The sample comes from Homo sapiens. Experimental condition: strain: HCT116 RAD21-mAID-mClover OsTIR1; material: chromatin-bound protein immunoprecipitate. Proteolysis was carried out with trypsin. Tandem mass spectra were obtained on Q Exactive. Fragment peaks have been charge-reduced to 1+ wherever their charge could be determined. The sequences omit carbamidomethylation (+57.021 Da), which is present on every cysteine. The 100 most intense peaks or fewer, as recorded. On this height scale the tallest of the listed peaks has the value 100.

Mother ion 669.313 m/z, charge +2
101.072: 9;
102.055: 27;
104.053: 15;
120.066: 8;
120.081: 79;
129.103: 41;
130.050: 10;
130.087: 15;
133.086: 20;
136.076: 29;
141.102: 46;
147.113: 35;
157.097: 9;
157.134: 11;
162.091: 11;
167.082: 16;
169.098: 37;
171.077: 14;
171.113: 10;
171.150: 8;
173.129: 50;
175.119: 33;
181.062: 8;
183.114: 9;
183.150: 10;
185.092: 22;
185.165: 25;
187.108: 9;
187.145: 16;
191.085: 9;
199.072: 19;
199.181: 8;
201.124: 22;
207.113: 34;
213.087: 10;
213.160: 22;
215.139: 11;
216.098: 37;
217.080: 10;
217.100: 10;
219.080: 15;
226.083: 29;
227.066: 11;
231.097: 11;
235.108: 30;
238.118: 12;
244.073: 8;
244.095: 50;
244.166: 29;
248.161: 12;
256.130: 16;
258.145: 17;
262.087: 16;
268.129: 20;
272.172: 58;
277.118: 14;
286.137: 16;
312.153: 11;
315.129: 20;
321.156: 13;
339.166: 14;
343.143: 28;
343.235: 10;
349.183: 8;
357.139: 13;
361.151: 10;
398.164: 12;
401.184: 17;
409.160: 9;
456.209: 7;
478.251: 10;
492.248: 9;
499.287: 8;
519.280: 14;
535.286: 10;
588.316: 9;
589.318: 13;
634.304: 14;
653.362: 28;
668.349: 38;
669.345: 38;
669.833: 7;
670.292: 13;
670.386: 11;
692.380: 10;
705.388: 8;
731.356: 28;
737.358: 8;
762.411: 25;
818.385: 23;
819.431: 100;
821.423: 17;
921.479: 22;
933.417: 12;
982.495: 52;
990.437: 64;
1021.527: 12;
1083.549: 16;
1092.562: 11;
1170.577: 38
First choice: FSIGDSPDSSTPK - 99%
Modifications: none
Molecular formula: C57H88N14O23
Backbone bonds with an ion: 9 of 12
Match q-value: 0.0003
Protein: G2 and S phase-expressed protein 1 (GTSE1, Q9NYZ3)
Location: 475-487
Observed mass: 1336.611 Da
Order not shown by the fragments: F1-S2, S9-T11
Peak annotations: [(120.081, "immonium F"), (129.103, "y1-H2O"), (130.087, "y1-NH3"), (147.113, "y1"), (207.113, "a2"), (235.108, "b2"), (244.166, "y2"), (258.145, "internal SIG"), (286.137, "internal IGD"), (357.139, "internal GDSP"), (401.184, "y8-NH3²⁺"), (519.280, "y5"), (634.304, "y6"), (731.356, "y7"), (818.385, "y8"), (933.417, "y9"), (990.437, "y10")]